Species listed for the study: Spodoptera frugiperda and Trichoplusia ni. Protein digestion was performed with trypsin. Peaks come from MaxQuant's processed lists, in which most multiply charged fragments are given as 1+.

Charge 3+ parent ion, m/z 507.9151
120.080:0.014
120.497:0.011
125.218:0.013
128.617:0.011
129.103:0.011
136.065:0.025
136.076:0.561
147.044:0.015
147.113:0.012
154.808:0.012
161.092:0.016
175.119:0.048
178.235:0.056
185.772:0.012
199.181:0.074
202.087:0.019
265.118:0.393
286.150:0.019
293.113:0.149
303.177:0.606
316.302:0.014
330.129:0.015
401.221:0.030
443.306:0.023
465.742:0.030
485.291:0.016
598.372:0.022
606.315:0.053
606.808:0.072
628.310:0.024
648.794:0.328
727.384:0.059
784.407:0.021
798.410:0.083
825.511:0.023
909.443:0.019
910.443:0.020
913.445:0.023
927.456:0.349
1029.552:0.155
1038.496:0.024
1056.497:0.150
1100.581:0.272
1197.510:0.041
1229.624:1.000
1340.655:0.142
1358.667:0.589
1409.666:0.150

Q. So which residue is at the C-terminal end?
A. R, arginine.

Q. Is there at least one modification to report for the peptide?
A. None.

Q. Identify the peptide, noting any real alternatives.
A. YEEAVENIRDQR (confident, 99%)

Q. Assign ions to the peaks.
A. y(1) (175.119), y(2) (303.177), y(6)^2+ (401.221), y(7)^2+ (465.742), y(8) (1029.552), y(9) (1100.581), y(10) (1229.624), y(11) (1358.667), b(2) (293.113), y(2)-NH3 (286.150), y(6)-NH3 (784.407), y(7)-NH3 (913.445), y(10)-H2O^2+ (606.315), y(10)-NH3^2+ (606.808), y(11)-H2O (1340.655), a(2) (265.118), int. EEA (330.129), imm(Y) (136.076)

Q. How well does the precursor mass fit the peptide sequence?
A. The theoretical value, m/z 507.9146, yields a relative error of +1.0 ppm.

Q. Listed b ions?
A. b2.

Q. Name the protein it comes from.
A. Protein tyrosine phosphatase type IVA 2 (LOC113502135, A0A7E5WF48, Trichoplusia ni), residues 127 to 138.